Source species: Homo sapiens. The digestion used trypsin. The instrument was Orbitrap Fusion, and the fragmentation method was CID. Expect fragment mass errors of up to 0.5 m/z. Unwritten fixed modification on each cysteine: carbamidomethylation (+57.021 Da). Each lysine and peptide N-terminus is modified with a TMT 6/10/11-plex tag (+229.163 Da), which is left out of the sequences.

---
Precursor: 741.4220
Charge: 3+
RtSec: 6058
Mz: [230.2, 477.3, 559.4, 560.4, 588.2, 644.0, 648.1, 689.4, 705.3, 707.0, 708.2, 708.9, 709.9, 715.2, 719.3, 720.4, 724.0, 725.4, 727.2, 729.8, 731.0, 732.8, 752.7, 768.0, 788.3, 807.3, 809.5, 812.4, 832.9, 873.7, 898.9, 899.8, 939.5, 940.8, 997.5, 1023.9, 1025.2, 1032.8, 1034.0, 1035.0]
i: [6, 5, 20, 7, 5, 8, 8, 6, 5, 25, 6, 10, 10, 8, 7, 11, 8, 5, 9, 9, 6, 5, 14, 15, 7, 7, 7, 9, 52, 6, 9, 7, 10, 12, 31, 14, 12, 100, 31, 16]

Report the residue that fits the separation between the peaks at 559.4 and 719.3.
The gap equals 159.9 and corresponds to cysteine (C) with carbamidomethylation, which has a residue mass of 160.0.

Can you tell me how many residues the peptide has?
A total of 13 residues.

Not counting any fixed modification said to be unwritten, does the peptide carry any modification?
No, none.

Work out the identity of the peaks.
  477.3 y_2
  807.3 y_5
  752.7 y_9(2+)
  832.9 y_10(2+)
  940.8 y_12(2+)
  559.4 b_3
  719.3 b_4
  644.0 b_7(2+)
  809.5 b_10(2+)
  873.7 b_11(2+)
  560.4 b_3 13C

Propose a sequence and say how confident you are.
ITDCPKLEAMQTK
Posterior probability: 0.99